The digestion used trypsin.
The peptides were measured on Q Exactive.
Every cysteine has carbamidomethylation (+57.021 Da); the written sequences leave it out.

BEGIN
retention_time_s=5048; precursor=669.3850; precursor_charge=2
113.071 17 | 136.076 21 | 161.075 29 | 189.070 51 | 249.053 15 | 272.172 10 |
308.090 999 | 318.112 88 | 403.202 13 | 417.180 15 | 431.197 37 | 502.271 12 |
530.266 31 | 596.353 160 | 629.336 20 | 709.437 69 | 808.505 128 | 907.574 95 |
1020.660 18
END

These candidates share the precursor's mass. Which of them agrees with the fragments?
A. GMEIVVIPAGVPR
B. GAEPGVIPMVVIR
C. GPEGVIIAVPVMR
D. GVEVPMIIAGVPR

A, namely GMEIVVIPAGVPR. b and y ions matched to peaks: 11 for A, 0 for B, 1 for C and 1 for D.

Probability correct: 99%
Marked peaks: 596.353 y6; 808.505 y8; 907.574 y9; 318.112 b3; 709.437 y7; 189.070 b2; 431.197 b4; 530.266 b5; 161.075 a2; 629.336 b6; 1020.660 y10; 403.202 a4; 502.271 a5; 272.172 y2